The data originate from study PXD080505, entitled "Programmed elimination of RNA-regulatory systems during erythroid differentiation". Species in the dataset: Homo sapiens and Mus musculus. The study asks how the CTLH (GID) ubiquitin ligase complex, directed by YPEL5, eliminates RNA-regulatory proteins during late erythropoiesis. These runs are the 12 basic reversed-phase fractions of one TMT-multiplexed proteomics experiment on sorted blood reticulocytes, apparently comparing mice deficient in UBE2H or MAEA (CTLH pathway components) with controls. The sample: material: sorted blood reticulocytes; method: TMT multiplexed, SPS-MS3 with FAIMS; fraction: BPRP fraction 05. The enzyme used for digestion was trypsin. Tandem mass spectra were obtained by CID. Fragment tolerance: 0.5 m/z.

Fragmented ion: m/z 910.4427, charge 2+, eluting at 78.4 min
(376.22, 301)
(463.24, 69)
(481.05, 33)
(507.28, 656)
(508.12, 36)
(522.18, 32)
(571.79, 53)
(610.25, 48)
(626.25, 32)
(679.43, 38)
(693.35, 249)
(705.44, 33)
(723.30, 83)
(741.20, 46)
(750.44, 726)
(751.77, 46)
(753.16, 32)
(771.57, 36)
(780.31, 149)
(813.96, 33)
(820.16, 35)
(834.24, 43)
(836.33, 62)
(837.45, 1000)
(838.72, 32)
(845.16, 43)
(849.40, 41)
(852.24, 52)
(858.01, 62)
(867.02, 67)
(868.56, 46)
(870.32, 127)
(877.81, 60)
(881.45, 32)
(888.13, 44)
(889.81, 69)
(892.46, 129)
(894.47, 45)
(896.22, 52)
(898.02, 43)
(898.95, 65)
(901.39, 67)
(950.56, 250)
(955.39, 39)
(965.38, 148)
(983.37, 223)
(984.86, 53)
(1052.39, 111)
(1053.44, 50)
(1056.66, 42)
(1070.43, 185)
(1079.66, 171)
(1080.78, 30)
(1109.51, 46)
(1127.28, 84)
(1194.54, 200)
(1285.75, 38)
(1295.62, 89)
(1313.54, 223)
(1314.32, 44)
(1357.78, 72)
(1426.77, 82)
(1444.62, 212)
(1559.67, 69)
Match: FLSDYDELSGWMK(tmt) (very high)
Mods: a TMT 6/10/11-plex tag on K13
Elemental formula: C81[13C]4H123N16[15N]O25S
Calculated mass: 1818.8701 Da
Protein match: Spectrin alpha chain, erythrocytic 1 (Spta1, P08032)
Fragment annotation:
(376.22, 301) y1
(463.24, 69) b4
(481.05, 33) ?
(507.28, 656) y2
(508.12, 36) y2 M+1
(522.18, 32) ?
(571.79, 53) ?
(610.25, 48) ?
(626.25, 32) b5
(679.43, 38) y9^2+
(693.35, 249) y3
(705.44, 33) ?
(723.30, 83) b6-18
(741.20, 46) b6
(750.44, 726) y4
(751.77, 46) ?
(753.16, 32) ?
(771.57, 36) ?
(780.31, 149) y11^2+
(813.96, 33) ?
(820.16, 35) ?
(834.24, 43) ?
(836.33, 62) ?
(837.45, 1000) y5
(838.72, 32) ?
(845.16, 43) ?
(849.40, 41) ?
(852.24, 52) b7-18
(858.01, 62) ?
(867.02, 67) ?
(868.56, 46) ?
(870.32, 127) b7
(877.81, 60) ?
(881.45, 32) ?
(888.13, 44) ?
(889.81, 69) ?
(892.46, 129) ?
(894.47, 45) ?
(896.22, 52) ?
(898.02, 43) ?
(898.95, 65) ?
(901.39, 67) parent-18^2+
(950.56, 250) y6
(955.39, 39) a8
(965.38, 148) b8-18
(983.37, 223) b8
(984.86, 53) ?
(1052.39, 111) b9-18
(1053.44, 50) ?
(1056.66, 42) ?
(1070.43, 185) b9
(1079.66, 171) y7
(1080.78, 30) y7 M+1
(1109.51, 46) b10-18
(1127.28, 84) ?
(1194.54, 200) y8
(1285.75, 38) ?
(1295.62, 89) b11-18
(1313.54, 223) b11
(1314.32, 44) ?
(1357.78, 72) y9
(1426.77, 82) ?
(1444.62, 212) b12
(1559.67, 69) y11